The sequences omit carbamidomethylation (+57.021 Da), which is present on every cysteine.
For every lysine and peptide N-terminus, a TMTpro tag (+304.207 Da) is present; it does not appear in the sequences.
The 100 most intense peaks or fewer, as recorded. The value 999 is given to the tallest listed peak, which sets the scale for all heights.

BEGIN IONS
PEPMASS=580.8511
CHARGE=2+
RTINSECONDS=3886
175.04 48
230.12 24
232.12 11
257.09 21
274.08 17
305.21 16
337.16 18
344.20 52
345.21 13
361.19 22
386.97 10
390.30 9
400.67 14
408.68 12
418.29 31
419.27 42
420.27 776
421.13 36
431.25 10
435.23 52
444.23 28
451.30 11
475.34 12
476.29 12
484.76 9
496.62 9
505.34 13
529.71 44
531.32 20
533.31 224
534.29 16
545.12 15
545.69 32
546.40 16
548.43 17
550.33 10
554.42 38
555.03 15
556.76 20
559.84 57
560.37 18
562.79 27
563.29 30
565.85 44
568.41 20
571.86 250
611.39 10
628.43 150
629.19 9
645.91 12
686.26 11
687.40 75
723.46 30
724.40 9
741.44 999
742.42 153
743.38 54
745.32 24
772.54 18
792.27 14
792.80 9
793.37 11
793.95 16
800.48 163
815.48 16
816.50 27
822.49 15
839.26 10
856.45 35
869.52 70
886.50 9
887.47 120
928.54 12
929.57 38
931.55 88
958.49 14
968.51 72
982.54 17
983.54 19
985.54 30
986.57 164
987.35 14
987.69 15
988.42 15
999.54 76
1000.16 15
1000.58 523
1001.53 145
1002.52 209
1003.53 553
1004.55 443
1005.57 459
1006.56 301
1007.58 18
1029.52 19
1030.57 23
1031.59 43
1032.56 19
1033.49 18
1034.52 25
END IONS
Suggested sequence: DLPGISVR
Confidence: 0.99
Other contenders: none close
Modified residues: only the fixed ones
Elemental formula: C45[13C]7H90N12[15N]2O15
Monoisotopic mass: 1159.6886 Da
Mass error: -0.8 ppm
Source protein: Acetyltransferase, GNAT family (KY5_6454, A0A291QIQ7)
Species: Streptomyces formicae
Fragment assignments: 175.04: y(1) +R, 361.19: y(3) +SV, 628.43: y(6) +PGI, 741.44: y(7) +L, 420.27: b(1) +D, 533.31: b(2) +L, 687.40: b(4) +PG, 800.48: b(5) +I, 887.47: b(6) +S, 986.57: b(7) +V, 344.20: y(3)-NH3, 723.46: y(7)-H2O, 869.52: b(6)-H2O, 968.51: b(7)-H2O, 571.86: prec-H2O++, 421.13: b(1) 13C, 534.29: b(2) 13C, 742.42: y(7) 13C

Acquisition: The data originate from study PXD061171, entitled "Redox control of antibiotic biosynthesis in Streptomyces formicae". organism=Streptomyces formicae. Sample details: material: whole-cell biomass; medium: SFM agar; time: 5 days growth. The peptides come from proteins digested with trypsin. Mass spectrometer: Orbitrap Eclipse. Fragmentation method: CID. Fragment masses are of low resolution, good to about 0.5 m/z.